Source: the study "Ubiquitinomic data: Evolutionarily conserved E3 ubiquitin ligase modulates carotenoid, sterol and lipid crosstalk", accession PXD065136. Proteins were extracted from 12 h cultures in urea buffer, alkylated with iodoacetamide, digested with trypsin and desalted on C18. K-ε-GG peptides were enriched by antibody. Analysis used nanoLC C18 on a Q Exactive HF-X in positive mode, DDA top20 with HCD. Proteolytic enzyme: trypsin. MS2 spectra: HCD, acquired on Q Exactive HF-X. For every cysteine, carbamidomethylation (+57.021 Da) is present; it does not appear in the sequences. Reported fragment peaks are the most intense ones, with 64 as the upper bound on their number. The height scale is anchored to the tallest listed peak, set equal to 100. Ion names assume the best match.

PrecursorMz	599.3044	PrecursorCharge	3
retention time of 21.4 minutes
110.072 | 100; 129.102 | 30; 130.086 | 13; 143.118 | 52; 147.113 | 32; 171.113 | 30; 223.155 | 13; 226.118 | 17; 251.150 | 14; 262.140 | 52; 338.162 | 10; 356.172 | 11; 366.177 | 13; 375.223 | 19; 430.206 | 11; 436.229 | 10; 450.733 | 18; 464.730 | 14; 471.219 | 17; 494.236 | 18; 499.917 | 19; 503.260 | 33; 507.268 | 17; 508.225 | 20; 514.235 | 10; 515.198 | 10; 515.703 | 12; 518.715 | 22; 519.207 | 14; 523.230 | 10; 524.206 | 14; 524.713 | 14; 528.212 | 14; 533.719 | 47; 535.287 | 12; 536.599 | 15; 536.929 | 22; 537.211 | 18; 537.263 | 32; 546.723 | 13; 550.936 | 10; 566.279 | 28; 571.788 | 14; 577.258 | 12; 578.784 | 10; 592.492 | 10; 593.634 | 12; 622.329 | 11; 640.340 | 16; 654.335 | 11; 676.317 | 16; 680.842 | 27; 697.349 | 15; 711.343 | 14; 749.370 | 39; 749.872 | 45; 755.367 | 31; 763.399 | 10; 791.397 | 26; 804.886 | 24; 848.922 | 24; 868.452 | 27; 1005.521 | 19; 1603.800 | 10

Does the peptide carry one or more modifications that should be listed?
No.

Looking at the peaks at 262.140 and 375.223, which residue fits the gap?
That is a gap of 113.083, so it matches leucine or isoleucine (L/I) (residue mass 113.084).

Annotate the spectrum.
110.072	immonium H
129.102	y1-H2O
130.086	y1-NH3
143.118	a2
147.113	y1
171.113	b2
223.155	HI-CO internal
251.150	HI internal
262.140	y2
356.172	HAF internal
366.177	HID internal
375.223	y3
436.229	b4
464.730	b8²⁺
494.236	HIDQ internal
499.917	y12³⁺
503.260	y8²⁺
507.268	b5
566.279	y14³⁺
571.788	y9²⁺
578.784	b10²⁺
593.634	p-NH3³⁺
622.329	y5-H2O
640.340	y5
654.335	b6
680.842	y11²⁺
711.343	b12²⁺
749.370	y12²⁺
749.872	y12²⁺ M+1
755.367	y6
763.399	a7
791.397	b7
804.886	y13-NH3²⁺
848.922	y14²⁺
868.452	y7

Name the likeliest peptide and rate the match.
VAQHAFHHIDQHLDK, probability 0.99